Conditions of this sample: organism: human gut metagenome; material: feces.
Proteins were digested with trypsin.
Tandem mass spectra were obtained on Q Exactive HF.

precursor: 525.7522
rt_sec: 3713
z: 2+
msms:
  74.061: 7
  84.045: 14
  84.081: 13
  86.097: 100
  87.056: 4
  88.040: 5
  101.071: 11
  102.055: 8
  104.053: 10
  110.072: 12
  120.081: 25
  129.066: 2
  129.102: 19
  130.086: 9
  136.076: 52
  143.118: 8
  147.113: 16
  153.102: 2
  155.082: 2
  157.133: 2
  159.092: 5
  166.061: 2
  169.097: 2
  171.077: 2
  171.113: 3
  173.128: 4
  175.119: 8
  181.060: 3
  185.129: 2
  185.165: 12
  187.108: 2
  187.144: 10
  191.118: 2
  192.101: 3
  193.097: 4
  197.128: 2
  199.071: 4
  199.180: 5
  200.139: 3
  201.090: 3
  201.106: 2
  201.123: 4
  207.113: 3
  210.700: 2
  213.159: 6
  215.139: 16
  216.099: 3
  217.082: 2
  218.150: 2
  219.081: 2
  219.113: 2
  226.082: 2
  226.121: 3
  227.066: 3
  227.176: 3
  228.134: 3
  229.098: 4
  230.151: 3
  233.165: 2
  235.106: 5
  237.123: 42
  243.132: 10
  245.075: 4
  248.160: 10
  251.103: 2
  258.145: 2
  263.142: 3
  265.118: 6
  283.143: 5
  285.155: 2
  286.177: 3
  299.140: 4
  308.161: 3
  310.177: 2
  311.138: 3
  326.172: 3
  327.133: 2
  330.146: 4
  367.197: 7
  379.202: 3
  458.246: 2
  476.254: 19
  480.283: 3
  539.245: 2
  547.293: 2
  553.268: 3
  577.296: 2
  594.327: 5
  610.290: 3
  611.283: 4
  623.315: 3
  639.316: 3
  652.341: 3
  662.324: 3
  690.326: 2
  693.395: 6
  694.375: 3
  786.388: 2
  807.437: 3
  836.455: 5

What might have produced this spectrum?
  TYFYPMTK | very high, 99%

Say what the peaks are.
ion	m/z
a1	74.061
immonium K-NH3	84.081
immonium M	104.053
immonium F	120.081
y1-H2O	129.102
y1-NH3	130.086
immonium Y	136.076
y1	147.113
y2-H2O	230.151
a2	237.123
y2	248.160
b2	265.118
internal PMT	330.146
y3	379.202
y4-H2O	458.246
y4	476.254
y5	639.316
y6	786.388

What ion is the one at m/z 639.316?
Assignment for m/z 639.316: y5, i.e. the last 5 residues (YPMTK), charge 1+.

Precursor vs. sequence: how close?
The theoretical m/z is 525.7519, which gives an error of +0.6 ppm.

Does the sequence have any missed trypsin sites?
It has none.